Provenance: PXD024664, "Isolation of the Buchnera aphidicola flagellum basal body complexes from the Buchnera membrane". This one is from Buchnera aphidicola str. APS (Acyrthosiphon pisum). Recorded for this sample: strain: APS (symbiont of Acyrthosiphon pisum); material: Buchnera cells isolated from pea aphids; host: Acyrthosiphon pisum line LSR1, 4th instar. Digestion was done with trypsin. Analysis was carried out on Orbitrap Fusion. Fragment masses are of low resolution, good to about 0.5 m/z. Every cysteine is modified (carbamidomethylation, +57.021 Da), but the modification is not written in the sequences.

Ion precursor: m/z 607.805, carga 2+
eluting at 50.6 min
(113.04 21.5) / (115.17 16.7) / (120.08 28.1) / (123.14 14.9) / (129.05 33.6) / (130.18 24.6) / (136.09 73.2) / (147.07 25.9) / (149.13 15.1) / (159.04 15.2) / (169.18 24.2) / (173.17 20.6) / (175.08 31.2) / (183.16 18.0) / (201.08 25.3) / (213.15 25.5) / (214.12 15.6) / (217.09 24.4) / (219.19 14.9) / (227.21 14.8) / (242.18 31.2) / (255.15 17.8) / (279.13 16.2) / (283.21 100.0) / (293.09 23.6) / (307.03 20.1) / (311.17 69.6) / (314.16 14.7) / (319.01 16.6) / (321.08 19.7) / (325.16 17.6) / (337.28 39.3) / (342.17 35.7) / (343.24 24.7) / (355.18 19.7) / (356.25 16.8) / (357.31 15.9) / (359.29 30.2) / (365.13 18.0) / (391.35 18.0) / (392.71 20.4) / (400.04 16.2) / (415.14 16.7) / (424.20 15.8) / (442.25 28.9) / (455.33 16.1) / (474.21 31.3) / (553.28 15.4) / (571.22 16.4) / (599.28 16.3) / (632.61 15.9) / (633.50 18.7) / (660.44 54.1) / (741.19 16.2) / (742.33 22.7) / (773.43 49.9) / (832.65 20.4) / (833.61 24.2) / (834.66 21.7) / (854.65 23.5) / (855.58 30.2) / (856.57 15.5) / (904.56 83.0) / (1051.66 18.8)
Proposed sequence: YFMLWDIAR (prob. 99%)
Mods: none
Formula: C59H83N13O13S
Theoretical neutral mass: 1213.5954 Da
Precursor neutral mass: 1213.595 Da
Order not fixed by the main ion series: I7-A8
Peak labels: F immonium (120.08) | W immonium (159.04) | y1 (175.08) | a2 (283.21) | b2-H2O (293.09) | b2 (311.17) | y3 (359.29) | b3-H2O (424.20) | b3 (442.25) | y4 (474.21) | y5 (660.44) | y6 (773.43) | y7 (904.56) | y8 (1051.66)